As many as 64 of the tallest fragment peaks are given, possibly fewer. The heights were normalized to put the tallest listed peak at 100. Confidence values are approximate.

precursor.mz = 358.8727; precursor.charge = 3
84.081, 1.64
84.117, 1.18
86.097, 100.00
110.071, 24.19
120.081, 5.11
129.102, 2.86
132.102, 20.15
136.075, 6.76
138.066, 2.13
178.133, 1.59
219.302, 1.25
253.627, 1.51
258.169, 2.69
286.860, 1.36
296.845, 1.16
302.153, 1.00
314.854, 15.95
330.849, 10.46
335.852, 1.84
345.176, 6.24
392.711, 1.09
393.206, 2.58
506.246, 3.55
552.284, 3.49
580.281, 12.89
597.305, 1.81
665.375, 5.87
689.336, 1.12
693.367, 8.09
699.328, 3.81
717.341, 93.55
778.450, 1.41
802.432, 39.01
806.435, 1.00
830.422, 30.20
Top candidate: HPRDPNLLL
Confidence: 0.99
Molecular formula: C48H79N15O13
Calculated monoisotopic mass: 1073.5982 Da
Precursor error: -1.8 ppm
Species: Homo sapiens
Identified fragments: imm. L/I = 86.097, b6 = 717.341, a7 = 802.432, b7 = 830.422, imm. H = 110.071, y1 = 132.102, int. PRDPN = 580.281, int. PRDPNL = 693.367, b6-H2O = 699.328, b4 = 506.246, b4 2+ = 253.627, b5 2+ = 302.153

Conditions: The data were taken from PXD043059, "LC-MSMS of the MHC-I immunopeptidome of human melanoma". Taxonomy: Homo sapiens. Sample details: extract: MHC class I immunoprecipitated peptides. The peptides were not produced by a protease digestion step. Analysis was carried out on orbitrap.